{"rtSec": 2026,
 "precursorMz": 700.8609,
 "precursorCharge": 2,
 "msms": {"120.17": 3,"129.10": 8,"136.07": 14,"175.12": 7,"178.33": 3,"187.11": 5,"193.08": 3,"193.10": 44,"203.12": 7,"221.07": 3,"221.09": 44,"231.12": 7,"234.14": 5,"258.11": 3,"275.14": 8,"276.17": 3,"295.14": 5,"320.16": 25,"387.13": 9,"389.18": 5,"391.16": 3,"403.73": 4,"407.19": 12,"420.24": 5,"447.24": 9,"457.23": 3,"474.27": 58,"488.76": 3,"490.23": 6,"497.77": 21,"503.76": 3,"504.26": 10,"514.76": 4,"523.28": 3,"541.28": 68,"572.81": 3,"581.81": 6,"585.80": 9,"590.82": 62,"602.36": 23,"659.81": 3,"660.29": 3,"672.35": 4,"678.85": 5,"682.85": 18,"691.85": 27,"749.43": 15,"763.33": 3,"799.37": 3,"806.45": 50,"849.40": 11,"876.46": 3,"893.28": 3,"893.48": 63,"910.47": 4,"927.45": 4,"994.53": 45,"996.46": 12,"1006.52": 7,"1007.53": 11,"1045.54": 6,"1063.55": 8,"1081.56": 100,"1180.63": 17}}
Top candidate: GYVSTSGFKPTTR (0.99)
Precursor mass error: -1.7 ppm
Source protein: RNB domain-containing protein (FGENESH: predicted gene_3.87, A0A0K3CB78)
Protein's organism: Rhodotorula toruloides
Neutral mass: 1399.707 Da
Assignments: 136.07 imm. Y; 175.12 y1+; 187.11 internal VS; 193.10 a2+; 221.09 b2+; 276.17 y2+; 320.16 b3+; 389.18 b4-H2O+; 403.73 y7++; 407.19 b4+; 447.24 y8++; 474.27 y4+; 488.76 y9-H2O++; 490.23 b5-H2O+; 497.77 y9++; 541.28 y10++; 581.81 y11-H2O++; 590.82 y11++; 602.36 y5+; 672.35 y12++; 691.85 parent-H2O++; 749.43 y6+; 799.37 b8+; 806.45 y7+; 876.46 y8-NH3+; 893.48 y8+; 927.45 b9+; 994.53 y9+; 1063.55 y10-H2O+; 1081.56 y10+; 1180.63 y11+

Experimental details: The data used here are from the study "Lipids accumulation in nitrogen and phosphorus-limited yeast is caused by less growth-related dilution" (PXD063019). Species in the dataset: Yarrowia lipolytica and Rhodotorula toruloides. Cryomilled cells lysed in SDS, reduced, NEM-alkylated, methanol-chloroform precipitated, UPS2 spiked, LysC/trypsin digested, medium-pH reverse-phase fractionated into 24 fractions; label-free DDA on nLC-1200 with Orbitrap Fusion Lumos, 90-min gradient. Conditions of this sample: strain: IFO0880; material: cells; method: label-free data-dependent acquisition, Orbitrap Fusion Lumos. The protease here was trypsin. The method of fragmentation was HCD.